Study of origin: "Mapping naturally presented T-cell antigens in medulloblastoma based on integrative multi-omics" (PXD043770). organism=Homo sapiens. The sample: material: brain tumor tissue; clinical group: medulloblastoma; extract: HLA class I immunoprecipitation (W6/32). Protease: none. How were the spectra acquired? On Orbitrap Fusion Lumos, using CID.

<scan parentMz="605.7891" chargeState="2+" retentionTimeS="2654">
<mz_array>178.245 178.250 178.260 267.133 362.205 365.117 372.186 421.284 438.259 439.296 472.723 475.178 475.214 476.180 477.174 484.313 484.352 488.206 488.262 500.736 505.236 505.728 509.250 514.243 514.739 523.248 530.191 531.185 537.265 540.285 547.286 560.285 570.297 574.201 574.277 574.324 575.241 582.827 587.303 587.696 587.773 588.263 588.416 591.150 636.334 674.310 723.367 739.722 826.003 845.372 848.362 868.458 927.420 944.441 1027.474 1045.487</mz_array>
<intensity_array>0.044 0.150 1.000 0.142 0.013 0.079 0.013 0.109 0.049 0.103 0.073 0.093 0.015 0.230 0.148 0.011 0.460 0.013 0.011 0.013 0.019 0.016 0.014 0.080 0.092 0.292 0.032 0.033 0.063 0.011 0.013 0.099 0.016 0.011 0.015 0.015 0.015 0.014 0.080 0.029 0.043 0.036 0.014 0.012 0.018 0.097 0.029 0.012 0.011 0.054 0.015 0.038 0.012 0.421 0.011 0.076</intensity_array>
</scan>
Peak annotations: 267.133 = y2 +TF, 537.265 = y5 +GNV, 636.334 = y6 +V, 723.367 = y7 +S, 488.206 = b4, 575.241 = b5 +S, 674.310 = b6 +V, 845.372 = b8 +GN, 944.441 = b9 +V, 472.723 = b9²⁺, 1045.487 = b10 +T, 523.248 = b10²⁺, 927.420 = b9-NH3, 1027.474 = b10-H2O, 514.243 = b10-H2O²⁺, 514.739 = b10-NH3²⁺, 372.186 = internal GNVT
Call: RSDESVGNVTF
P(correct): 99%
Other possibilities: none close
Mods: none | Formula: C50H79N15O20 | Theoretical neutral mass: 1209.5626 Da | Backbone bonds with an ion: 6 of 10 | Protein match: Interferon alpha/beta receptor 1 (IFNAR1, P17181) | Position in protein: 51-61 | Protein's organism: Homo sapiens